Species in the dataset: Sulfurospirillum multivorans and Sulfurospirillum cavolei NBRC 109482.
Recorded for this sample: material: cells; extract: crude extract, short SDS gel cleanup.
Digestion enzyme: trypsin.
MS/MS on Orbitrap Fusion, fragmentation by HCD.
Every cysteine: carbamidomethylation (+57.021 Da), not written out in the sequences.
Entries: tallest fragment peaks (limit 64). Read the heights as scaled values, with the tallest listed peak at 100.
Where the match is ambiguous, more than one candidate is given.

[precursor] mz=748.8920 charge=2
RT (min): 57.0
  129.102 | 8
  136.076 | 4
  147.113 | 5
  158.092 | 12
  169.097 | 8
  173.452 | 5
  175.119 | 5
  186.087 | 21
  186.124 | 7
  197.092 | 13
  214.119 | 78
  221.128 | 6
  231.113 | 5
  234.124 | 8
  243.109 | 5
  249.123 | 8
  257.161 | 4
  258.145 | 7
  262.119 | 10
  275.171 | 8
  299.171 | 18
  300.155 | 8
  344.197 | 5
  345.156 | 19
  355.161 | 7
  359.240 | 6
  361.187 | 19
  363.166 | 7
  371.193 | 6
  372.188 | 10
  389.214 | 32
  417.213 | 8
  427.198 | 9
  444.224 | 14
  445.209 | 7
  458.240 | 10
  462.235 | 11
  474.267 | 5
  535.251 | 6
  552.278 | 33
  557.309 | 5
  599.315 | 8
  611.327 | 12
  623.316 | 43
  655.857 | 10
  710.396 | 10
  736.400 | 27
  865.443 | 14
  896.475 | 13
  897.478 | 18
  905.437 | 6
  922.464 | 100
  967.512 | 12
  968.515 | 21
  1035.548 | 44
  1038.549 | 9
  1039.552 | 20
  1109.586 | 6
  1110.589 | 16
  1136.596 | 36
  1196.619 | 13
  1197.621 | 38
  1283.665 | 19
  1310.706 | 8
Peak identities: 147.113 (y1); 275.171 (y2); 389.214 (y3); 552.278 (y4); 623.316 (y5); 736.400 (y6); 865.443 (y7); 922.464 (y8); 1035.548 (y9); 1136.596 (y10); 1283.665 (y11); 214.119 (b2); 361.187 (b3); 462.235 (b4); 129.102 (y1-H2O); 257.161 (y2-H2O); 258.145 (y2-NH3); 372.188 (y3-NH3); 535.251 (y4-NH3); 905.437 (y8-NH3); 197.092 (b2-NH3); 444.224 (b4-H2O); 445.209 (b4-NH3); 557.309 (b5-H2O); 186.124 (a2); 221.128 (int(FT-CO)); 231.113 (int(FT-H2O)); 234.124 (int(NF-CO)); 243.109 (int(NQ)); 249.123 (int(FT)); 262.119 (int(NF)); 300.155 (int(LGE)); 345.156 (int(NFT-H2O)); 363.166 (int(NFT)); 371.193 (int(GEIA)); 136.076 (imm(Y))
Interpretation: VNFTLGEIAYNQK
Match confidence: 99%
Theoretical neutral mass: 1495.7671 Da
Precursor error: +1.6 ppm
Backbone bonds with an ion: 11 of 12
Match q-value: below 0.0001
Source protein: TPR repeat containing periplasmic protein (SMUL_0694, A0AA86DXE3)
Organism: Sulfurospirillum multivorans
Measured neutral mass: 1495.769 Da
Order not shown by the fragments: V1-N2
Probable co-eluting peptide: NALSAAAWVHDIAR (2+, m/z 747.90): 175.119 (y1); 186.087 (b2); 299.171 (b3); 359.240 (y3); 474.267 (y4); 599.315 (b7); 611.327 (y5); 710.396 (y6); 896.475 (y7); 967.512 (y8); 1038.549 (y9); 1109.586 (y10); 1196.619 (y11)